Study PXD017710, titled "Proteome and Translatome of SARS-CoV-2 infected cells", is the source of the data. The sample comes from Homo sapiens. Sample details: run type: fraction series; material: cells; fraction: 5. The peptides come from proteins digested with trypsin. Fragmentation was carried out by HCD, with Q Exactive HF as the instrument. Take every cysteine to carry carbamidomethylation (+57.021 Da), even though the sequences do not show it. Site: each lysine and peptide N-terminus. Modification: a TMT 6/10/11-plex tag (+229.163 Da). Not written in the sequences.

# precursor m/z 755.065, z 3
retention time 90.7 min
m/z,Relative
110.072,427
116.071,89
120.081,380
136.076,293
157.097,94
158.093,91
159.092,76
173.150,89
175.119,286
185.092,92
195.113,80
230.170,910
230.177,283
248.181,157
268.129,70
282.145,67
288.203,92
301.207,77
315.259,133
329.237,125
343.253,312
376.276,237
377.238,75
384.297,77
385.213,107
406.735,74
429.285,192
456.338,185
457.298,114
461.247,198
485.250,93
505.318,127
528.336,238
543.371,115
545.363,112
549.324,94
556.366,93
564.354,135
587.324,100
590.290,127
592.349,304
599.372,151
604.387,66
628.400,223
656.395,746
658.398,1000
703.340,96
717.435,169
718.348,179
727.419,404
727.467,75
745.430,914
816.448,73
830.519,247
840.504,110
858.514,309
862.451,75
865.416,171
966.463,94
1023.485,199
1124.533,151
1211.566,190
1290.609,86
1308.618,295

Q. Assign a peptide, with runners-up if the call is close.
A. LLSDSLPPSTGTFQEAQSR (prob. 0.99)

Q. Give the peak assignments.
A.
175.119: y1
461.247: y4
590.290: y5
718.348: y6
865.416: y7
966.463: y8
1023.485: y9
1124.533: y10
1211.566: y11
1308.618: y12
703.340: y13^2
343.253: b1
456.338: b2
543.371: b3
658.398: b4
745.430: b5
858.514: b6
158.093: y1-NH3
1290.609: y12-H2O
727.419: b5-H2O
840.504: b6-H2O
315.259: a1
717.435: a5
830.519: a6
157.097: internal-PS-CO
185.092: internal-PS
195.113: internal-PP
282.145: internal-PPS
120.081: Imm-F
230.170: whole tag

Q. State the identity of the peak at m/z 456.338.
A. m/z 456.338 = b2; the first 2 residues (LL), charge 1+.

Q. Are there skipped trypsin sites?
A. Count: 0.

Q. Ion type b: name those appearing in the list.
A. b1, b2, b3, b4, b5 and b6.